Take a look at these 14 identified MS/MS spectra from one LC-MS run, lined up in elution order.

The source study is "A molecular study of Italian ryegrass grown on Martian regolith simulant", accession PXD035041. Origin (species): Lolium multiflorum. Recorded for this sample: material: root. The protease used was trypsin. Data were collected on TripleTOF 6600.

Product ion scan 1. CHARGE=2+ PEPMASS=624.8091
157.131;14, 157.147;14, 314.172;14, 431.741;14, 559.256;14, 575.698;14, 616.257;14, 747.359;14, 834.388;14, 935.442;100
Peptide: LAETSGDSGANVK
Reliability: probable
Alternatives: none in contention
Monoisotopic mass: 1247.5994 Da; Bond coverage: 4 of 12; Residues whose order the peaks leave open: L1-E3, D7-K13
What each peak is:
157.13: a2
314.17: b3
559.26: b6
747.36: y8
834.39: y9
935.44: y10

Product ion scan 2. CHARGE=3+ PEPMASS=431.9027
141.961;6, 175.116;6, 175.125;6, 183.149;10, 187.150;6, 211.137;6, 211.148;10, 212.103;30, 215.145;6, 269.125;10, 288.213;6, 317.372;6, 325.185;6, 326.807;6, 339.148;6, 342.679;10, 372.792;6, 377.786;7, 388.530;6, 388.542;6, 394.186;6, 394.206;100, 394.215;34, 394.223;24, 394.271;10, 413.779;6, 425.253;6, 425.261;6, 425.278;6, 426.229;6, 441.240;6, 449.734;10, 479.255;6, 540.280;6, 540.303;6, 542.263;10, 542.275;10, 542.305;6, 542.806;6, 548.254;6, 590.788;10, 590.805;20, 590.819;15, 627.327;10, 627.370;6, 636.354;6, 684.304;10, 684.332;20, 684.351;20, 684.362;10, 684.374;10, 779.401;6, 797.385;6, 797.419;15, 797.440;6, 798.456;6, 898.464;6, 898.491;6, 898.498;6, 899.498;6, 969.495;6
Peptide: LPNATLGSDHLR
Reliability: secure
Alternatives: none in contention
Monoisotopic mass: 1292.6837 Da; Bond coverage: 11 of 11; Residues whose order the peaks leave open: none
What each peak is:
175.12: y1
183.15: a2
211.15: b2
288.21: y2
325.19: b3
342.68: y6++
394.21: y11+++
425.26: y3
426.23: precursor-NH3+++
441.24: y8-NH3++
449.73: y8++
479.26: b5-H2O
540.28: y4
542.28: y10++
590.81: y11++
627.33: y5
684.35: y6
779.40: y7-H2O
797.42: y7
898.46: y8
969.50: y9

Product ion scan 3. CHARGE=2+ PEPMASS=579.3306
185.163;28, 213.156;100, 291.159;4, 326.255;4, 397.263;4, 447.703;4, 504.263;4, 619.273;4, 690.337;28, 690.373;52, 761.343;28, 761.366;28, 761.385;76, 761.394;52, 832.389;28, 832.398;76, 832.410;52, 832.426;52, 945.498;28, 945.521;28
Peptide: VLIAAADNVGSK
Reliability: secure
Alternatives: none in contention
Monoisotopic mass: 1156.6452 Da; Bond coverage: 6 of 11; Residues whose order the peaks leave open: V1-L2, A6-D7, N8-V9, G10-K12
What each peak is:
185.16: a2
213.16: b2
291.16: y3
326.26: b3
397.26: b4
504.26: y5
690.34: y7
761.39: y8
832.41: y9
945.50: y10

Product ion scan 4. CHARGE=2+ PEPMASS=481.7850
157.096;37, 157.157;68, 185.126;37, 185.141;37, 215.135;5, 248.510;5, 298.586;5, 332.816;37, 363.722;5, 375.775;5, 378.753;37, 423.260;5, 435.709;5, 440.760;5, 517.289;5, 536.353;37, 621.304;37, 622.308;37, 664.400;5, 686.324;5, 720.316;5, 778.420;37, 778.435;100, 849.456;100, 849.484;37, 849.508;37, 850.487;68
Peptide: LANQLYLK
Reliability: probable
Alternatives: none in contention
Monoisotopic mass: 961.5597 Da; Bond coverage: 5 of 7; Residues whose order the peaks leave open: Y6-K8
What each peak is:
185.13: b2
423.26: y3
536.35: y4
664.40: y5
686.32: b6-NH3
778.44: y6
849.48: y7

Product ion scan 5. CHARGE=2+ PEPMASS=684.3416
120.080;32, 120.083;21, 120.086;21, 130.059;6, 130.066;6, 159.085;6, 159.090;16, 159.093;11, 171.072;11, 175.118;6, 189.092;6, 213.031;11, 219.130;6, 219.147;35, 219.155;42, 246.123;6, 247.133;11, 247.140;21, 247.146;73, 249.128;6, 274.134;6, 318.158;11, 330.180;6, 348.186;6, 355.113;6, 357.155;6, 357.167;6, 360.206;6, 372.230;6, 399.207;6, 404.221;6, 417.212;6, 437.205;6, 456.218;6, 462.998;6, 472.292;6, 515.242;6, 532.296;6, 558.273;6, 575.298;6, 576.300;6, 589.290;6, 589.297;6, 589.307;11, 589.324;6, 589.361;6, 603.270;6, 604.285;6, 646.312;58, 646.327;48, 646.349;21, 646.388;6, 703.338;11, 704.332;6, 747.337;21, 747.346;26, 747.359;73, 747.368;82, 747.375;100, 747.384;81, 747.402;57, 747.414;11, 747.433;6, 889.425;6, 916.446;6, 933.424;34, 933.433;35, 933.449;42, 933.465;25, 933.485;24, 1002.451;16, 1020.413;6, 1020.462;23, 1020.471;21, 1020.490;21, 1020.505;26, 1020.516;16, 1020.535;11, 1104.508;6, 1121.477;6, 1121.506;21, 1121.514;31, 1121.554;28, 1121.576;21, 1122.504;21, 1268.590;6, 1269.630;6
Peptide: VFTSWTGGGAAASR
Reliability: secure
Alternatives: none in contention
Monoisotopic mass: 1366.6630 Da; Bond coverage: 10 of 13; Residues whose order the peaks leave open: G9-A10, A11-S13
What each peak is:
120.08: immonium F
159.09: immonium W
175.12: y1
219.15: a2
247.15: b2
330.18: b3-H2O
348.19: b3
404.22: y4
417.21: b4-H2O
515.24: y6-NH3
532.30: y6
589.31: y7
603.27: b5-H2O
646.33: y8
704.33: b6-H2O
747.38: y9
916.45: y10-NH3
933.45: y10
1002.45: y11-H2O
1020.49: y11
1104.51: y12-NH3
1121.51: y12
1122.50: y12 iso1
1268.59: y13

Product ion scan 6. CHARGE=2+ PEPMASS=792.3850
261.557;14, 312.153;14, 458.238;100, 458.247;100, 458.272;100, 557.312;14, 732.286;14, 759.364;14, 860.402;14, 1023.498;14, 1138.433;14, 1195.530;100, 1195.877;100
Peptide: IFQGDYTSDVPVDK
Reliability: probable
Alternatives: none in contention
Monoisotopic mass: 1582.7515 Da; Bond coverage: 6 of 13; Residues whose order the peaks leave open: I1-Q3, G4-D5, S8-D9, P11-K14
What each peak is:
312.15: internal-DVP
458.27: y4
557.31: y5
759.36: y7
860.40: y8
1023.50: y9
1195.53: y11

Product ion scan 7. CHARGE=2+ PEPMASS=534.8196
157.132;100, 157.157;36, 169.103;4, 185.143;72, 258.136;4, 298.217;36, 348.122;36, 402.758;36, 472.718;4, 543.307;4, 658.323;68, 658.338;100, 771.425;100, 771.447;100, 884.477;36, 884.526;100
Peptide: ALLLDAPVEK
Reliability: probable
Alternatives: none in contention
Monoisotopic mass: 1067.6227 Da; Bond coverage: 4 of 9; Residues whose order the peaks leave open: A1-L2, A6-K10
What each peak is:
157.13: a2
258.14: y2-H2O
298.22: b3
543.31: y5
658.34: y6
771.43: y7
884.53: y8

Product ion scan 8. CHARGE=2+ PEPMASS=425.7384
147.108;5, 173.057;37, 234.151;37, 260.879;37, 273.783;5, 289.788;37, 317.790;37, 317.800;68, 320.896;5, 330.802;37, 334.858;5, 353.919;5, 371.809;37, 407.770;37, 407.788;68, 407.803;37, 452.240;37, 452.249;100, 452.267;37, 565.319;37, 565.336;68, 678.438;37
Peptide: DGLLFASK
Reliability: probable
Alternatives: none in contention
Monoisotopic mass: 849.4596 Da; Bond coverage: 5 of 7; Residues whose order the peaks leave open: D1-G2, F5-A6
What each peak is:
147.11: y1
173.06: b2
234.15: y2
452.25: y4
565.34: y5
678.44: y6

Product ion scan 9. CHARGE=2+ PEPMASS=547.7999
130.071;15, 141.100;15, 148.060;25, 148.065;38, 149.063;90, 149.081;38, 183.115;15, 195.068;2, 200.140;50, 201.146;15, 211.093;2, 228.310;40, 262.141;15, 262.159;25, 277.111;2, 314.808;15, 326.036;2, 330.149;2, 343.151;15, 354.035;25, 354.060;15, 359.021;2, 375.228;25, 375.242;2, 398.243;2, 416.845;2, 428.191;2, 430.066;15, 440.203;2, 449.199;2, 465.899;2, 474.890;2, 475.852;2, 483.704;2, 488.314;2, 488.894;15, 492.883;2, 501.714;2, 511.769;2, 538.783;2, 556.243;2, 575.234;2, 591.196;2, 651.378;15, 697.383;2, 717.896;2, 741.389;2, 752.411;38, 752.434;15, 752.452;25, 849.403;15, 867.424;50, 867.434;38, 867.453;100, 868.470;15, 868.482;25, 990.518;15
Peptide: NLDTYLLSR
Reliability: probable
Alternatives: none in contention
Monoisotopic mass: 1093.5768 Da; Bond coverage: 6 of 8; Residues whose order the peaks leave open: N1-L2, S8-R9
What each peak is:
200.14: a2
201.15: a2 iso1
262.16: y2
343.15: b3
375.24: y3
488.31: y4
538.78: precursor-H2O++
651.38: y5
752.43: y6
867.45: y7
868.47: y7 iso1

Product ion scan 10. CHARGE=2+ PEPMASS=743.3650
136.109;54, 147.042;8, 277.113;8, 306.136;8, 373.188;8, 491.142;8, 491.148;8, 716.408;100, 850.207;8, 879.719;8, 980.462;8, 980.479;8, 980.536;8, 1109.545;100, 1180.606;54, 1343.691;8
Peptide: AAYAETYGEELLR
Reliability: probable
Alternatives: none in contention
Monoisotopic mass: 1484.7147 Da; Bond coverage: 5 of 12; Residues whose order the peaks leave open: T6-Y7, G8-R13
What each peak is:
306.14: b3
716.41: y6
980.48: y8
1109.55: y9
1180.61: y10
1343.69: y11

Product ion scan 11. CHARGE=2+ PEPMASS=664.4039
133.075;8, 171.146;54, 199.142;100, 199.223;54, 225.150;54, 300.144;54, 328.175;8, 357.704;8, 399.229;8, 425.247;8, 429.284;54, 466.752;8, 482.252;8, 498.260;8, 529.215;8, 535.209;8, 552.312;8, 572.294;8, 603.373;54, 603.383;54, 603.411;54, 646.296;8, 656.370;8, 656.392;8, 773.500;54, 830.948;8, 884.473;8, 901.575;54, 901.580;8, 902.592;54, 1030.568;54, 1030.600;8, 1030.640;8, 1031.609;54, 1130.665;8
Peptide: VVVEAGAVPIFVK
Reliability: probable
Alternatives: none in contention
Monoisotopic mass: 1326.7911 Da; Bond coverage: 5 of 12; Residues whose order the peaks leave open: A5-G6, A7-V8, P9-K13
What each peak is:
171.15: a2
199.14: b2
399.23: internal-VVEA
603.38: y5
773.50: y7
901.58: y9
902.59: y9 iso1
1030.60: y10

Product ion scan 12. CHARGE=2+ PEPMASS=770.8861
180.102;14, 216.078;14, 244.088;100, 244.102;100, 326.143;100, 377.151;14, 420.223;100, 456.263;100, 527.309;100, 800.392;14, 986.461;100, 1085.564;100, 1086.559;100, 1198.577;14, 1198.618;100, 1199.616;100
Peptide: NEVIVADNFFTGSK
Reliability: probable
Alternatives: none in contention
Monoisotopic mass: 1539.7569 Da; Bond coverage: 5 of 13; Residues whose order the peaks leave open: N1-E2, A6-D7, N8-K14
What each peak is:
244.09: b2
326.14: b3-NH3
377.15: internal-DNF
456.26: b4
800.39: y7
986.46: y9
1085.56: y10
1086.56: y10 iso1
1198.62: y11
1199.62: y11 iso1

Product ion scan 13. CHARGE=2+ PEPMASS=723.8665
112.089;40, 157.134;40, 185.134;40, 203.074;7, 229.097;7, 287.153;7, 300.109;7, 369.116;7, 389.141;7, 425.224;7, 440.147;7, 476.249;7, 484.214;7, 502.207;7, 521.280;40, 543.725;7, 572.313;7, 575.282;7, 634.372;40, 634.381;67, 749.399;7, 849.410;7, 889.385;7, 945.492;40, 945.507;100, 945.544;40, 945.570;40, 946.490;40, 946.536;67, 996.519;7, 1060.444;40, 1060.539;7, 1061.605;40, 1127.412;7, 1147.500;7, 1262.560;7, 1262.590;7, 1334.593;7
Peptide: IADSDPVDLFAGAR
Reliability: probable
Alternatives: none in contention
Monoisotopic mass: 1445.7151 Da; Bond coverage: 6 of 13; Residues whose order the peaks leave open: I1-A2, D3-S4, P6-V7, F10-R14
What each peak is:
112.09: immonium R-NH3
157.13: a2
185.13: b2
484.21: b5-H2O
502.21: b5
521.28: y5
572.31: internal-PVDLF
634.37: y6
749.40: y7
945.51: y9
1060.54: y10
1262.59: y12

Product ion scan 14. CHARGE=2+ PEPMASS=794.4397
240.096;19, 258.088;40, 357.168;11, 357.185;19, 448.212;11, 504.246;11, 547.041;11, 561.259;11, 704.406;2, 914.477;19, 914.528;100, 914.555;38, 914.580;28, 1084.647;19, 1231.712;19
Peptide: [+42.0106]-ASGVFGIPISVETLR
Reliability: probable
Alternatives: none in contention
Monoisotopic mass: 1586.8668 Da; Bond coverage: 5 of 14; Residues whose order the peaks leave open: A1-V4, P8-I9, S10-R15
What each peak is:
240.10: b3-H2O
357.17: b4
504.25: b5
561.26: b6
704.41: y6
914.53: y8
1084.65: y10
1231.71: y11